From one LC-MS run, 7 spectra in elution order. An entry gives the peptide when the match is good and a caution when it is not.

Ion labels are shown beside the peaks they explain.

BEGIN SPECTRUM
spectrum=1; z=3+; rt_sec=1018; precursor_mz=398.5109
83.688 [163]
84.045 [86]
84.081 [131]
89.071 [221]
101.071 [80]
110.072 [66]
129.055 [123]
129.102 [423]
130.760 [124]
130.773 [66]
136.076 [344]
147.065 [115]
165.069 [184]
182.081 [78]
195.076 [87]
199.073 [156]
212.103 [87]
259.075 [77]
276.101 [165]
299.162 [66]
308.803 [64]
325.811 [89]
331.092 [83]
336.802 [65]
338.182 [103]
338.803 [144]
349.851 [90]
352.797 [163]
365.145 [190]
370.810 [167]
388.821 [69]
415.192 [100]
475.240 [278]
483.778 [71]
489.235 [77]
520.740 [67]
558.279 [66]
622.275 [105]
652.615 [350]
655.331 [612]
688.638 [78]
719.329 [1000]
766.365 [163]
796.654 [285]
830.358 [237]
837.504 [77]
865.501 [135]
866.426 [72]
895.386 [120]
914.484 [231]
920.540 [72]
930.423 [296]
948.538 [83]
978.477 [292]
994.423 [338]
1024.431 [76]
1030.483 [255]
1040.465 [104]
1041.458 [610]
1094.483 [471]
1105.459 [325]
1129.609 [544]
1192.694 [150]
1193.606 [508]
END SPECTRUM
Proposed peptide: none found

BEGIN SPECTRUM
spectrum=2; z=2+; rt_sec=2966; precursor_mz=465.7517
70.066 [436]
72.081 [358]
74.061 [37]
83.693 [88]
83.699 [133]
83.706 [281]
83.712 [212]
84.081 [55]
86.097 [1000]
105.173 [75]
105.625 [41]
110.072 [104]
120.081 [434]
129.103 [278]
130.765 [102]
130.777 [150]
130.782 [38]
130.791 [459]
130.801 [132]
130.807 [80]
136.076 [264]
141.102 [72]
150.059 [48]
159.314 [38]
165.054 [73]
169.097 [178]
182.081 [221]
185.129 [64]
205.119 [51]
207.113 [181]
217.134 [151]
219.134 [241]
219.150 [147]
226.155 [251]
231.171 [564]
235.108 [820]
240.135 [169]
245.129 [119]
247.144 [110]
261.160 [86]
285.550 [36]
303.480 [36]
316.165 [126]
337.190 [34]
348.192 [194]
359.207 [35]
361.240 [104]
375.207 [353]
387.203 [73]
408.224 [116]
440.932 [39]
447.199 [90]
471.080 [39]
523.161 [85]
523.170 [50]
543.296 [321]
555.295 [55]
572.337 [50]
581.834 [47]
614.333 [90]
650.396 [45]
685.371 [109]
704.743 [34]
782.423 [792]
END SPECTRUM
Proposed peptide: none found

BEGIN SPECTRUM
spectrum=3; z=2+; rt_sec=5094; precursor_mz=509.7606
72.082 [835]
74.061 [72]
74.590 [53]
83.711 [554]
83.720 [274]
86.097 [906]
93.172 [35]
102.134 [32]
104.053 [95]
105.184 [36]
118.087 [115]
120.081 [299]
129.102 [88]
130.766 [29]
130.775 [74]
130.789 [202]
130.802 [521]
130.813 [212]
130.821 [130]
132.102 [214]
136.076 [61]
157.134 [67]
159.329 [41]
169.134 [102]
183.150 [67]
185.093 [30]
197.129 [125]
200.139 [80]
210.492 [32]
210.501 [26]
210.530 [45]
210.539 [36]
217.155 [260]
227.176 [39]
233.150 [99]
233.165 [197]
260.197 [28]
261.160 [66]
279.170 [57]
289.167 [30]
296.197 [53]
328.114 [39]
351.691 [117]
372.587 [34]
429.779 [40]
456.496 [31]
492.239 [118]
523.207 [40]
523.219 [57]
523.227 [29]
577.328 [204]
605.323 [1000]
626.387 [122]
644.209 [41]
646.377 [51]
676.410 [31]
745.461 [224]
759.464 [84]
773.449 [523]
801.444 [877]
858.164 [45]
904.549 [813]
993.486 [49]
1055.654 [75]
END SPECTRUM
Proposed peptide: unidentified

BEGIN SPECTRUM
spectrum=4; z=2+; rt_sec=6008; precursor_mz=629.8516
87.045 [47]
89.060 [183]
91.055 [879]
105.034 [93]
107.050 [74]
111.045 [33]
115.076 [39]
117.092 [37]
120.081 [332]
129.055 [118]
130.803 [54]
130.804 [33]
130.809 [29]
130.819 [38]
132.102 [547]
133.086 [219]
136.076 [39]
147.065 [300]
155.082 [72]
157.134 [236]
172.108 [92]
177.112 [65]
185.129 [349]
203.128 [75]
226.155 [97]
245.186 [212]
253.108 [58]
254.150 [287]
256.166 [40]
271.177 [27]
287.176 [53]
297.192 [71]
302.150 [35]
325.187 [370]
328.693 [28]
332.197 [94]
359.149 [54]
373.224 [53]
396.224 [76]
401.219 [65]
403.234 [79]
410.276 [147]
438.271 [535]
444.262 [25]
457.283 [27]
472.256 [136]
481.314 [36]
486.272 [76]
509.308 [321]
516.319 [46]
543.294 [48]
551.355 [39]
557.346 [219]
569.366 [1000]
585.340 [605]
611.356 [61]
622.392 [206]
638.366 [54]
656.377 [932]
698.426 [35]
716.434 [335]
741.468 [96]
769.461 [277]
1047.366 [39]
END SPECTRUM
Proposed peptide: no peptide assigned

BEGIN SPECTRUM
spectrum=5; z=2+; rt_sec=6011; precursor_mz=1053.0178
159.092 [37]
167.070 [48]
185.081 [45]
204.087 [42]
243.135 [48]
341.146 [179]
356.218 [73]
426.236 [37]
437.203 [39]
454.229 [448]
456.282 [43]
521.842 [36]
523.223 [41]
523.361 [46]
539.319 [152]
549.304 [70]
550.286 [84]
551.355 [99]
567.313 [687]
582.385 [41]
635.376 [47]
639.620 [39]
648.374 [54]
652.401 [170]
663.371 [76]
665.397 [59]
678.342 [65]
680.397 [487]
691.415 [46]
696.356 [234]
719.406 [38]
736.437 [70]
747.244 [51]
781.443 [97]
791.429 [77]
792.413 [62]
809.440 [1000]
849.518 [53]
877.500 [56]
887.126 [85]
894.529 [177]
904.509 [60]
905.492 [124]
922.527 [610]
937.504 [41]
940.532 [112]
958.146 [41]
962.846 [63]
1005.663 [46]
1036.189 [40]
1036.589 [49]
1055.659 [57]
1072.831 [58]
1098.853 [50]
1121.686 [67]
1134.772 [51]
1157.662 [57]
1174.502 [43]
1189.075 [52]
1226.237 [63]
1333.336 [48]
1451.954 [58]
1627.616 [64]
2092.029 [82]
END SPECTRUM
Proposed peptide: unknown

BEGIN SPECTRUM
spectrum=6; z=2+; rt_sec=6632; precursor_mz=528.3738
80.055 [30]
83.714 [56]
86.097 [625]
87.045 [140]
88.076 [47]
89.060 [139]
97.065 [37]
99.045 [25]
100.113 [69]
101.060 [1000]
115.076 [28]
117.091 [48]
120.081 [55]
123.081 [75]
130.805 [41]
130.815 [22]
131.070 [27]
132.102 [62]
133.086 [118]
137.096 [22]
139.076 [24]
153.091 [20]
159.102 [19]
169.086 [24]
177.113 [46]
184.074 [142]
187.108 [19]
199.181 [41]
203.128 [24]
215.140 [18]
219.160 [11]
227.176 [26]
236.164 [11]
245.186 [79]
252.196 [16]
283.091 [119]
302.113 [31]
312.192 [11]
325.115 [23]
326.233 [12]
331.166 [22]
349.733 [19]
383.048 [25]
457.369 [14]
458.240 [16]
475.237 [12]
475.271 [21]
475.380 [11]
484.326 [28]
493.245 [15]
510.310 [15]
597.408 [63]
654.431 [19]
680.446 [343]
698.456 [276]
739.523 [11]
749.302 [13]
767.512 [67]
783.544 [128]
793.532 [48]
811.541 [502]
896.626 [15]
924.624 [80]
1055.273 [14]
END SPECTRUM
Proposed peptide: no reliable match

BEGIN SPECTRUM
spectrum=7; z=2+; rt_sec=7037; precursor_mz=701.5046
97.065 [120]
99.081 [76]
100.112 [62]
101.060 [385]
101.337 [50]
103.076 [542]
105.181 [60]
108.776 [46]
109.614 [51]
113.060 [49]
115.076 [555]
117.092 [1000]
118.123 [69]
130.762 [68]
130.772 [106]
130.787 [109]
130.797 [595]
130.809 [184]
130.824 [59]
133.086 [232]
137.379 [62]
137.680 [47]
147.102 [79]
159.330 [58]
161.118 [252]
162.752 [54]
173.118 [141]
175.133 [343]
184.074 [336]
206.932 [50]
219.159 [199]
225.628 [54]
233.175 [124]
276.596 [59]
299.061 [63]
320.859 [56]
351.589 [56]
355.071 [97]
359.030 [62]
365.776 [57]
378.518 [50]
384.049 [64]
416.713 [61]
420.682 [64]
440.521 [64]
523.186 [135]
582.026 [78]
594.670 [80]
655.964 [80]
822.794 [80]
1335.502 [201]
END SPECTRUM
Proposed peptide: no reliable match

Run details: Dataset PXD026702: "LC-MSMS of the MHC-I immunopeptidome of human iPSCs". The sample was sourced from Homo sapiens. The study profiles MHC class I-presented peptides of human induced pluripotent stem cells to find pluripotency-associated peptides that could serve as shared tumor-specific antigens. Three iPSC lines were analysed either untreated or after interferon gamma treatment to raise MHC-I levels, each in two technical injections. Sample conditions: strain: Fibro-iPSC; material: cells; treatment: interferon gamma; dose: 40 ng/mL; time: 72 hours; extract: MHC class I immunoprecipitation (W6/32). Peptides analyzed as is, no protease digest. Source instrument: Q Exactive HF.